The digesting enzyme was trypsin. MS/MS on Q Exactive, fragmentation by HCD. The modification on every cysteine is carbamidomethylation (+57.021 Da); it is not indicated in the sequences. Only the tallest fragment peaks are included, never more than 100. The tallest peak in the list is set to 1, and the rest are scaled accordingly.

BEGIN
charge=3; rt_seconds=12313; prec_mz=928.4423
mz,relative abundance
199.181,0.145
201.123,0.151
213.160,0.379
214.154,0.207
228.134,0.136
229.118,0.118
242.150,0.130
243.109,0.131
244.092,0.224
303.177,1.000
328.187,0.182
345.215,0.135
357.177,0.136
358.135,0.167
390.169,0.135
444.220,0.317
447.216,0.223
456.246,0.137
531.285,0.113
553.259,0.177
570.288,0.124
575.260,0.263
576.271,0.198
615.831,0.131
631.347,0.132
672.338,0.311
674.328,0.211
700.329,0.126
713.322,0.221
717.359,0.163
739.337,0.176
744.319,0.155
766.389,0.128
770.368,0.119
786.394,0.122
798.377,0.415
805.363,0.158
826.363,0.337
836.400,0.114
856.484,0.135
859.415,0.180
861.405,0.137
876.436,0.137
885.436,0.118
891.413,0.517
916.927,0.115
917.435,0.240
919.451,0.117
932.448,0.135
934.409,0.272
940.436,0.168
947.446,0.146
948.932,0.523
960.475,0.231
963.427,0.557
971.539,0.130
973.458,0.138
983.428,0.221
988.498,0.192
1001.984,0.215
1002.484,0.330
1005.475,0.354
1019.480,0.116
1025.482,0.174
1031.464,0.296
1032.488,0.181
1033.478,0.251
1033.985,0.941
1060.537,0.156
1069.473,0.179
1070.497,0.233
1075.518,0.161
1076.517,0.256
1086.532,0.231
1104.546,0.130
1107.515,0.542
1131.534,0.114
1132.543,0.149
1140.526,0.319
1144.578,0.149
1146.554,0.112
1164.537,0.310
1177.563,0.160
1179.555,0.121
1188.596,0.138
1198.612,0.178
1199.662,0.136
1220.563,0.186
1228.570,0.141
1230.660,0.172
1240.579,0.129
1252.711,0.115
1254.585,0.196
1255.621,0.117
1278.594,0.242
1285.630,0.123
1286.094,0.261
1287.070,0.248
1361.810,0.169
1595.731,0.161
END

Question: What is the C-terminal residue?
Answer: Arginine [R].

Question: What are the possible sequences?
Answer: VLDQNFGLDWGLM[Oxidation]TTIHSYTGDQR
Certainty: 99%
Not ruled out: none found

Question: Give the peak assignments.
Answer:
ion	m/z
LD-CO internal	201.12
b2	213.16
LD internal	229.12
QN internal	243.11
DQ internal	244.09
y2	303.18
b3	328.19
LDQ internal	357.18
DQN internal	358.14
b4	456.25
b5-NH3	553.26
b5	570.29
y5	576.27
b6-NH3	700.33
y12^2	713.32
b6	717.36
y6	739.34
y14^2	798.38
y7	826.36
y15-CH4SO^2	859.42
y15^2	891.41
y16-CH4SO^2	916.93
y16-CH4SO^2+i	917.44
y16^2	948.93
y8	963.43
y18-CH4SO^2	1001.98
b9	1002.48
y17^2	1005.48
y18-NH3^2	1025.48
y18^2	1033.99
y19-CH4SO^2	1075.52
y9	1076.52
y19^2	1107.52
y20-CH4SO^2	1132.54
b20-NH3^2	1146.55
y20^2	1164.54
y10	1177.56
y21^2	1228.57
y11	1278.59
y22^2	1286.09
y14	1595.73

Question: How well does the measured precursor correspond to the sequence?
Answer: Compared with the calculated m/z (928.4413), the error amounts to +1.1 ppm.

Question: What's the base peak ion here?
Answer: The ion y2 accounts for m/z 303.177: the last 2 residues (QR), charge 1+.

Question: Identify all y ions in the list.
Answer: y2, y5, y6, y7, y8, y9, y10, y11, y12, y14, y15, y16, y17, y18, y19, y20, y21 and y22.

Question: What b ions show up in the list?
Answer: b2, b3, b4, b5, b6 and b9.